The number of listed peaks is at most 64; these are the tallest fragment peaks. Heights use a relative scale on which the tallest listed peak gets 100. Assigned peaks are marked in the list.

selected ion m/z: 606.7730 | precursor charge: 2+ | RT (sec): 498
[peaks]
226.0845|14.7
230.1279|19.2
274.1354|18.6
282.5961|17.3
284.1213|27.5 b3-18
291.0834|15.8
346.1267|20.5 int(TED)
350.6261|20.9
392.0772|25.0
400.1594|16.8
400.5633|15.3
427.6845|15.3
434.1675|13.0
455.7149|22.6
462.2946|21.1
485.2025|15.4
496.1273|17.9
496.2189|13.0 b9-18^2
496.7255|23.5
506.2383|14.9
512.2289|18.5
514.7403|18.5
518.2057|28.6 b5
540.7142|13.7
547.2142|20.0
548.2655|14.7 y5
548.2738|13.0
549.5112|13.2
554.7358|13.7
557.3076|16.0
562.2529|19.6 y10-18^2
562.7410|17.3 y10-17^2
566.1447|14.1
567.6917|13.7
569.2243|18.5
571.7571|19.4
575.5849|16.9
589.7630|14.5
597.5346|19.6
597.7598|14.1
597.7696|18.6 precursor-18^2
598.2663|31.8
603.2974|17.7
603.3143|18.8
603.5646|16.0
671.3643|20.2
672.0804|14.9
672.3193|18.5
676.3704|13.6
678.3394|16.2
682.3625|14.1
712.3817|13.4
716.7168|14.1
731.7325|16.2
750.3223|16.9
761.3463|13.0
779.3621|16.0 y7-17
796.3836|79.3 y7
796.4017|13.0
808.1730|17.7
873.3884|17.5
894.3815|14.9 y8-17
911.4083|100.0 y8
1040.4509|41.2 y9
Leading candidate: ATEDTFKDTAN (confidence 99%)
Elemental formula: C50H77N13O22; Calculated mass: 1211.5306 Da; Precursor mass error: +0.7 ppm; Explained intensity: 32%; Source protein: Low-density lipoprotein receptor-related protein 2 (Lrp2, A2ARV4); Observed mass: 1211.531 Da

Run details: Organism: Mus musculus. The sample: material: kidney; extract: endogenous peptide extract. Which protease was used? None; the peptides were measured undigested. MS used: timsTOF HT.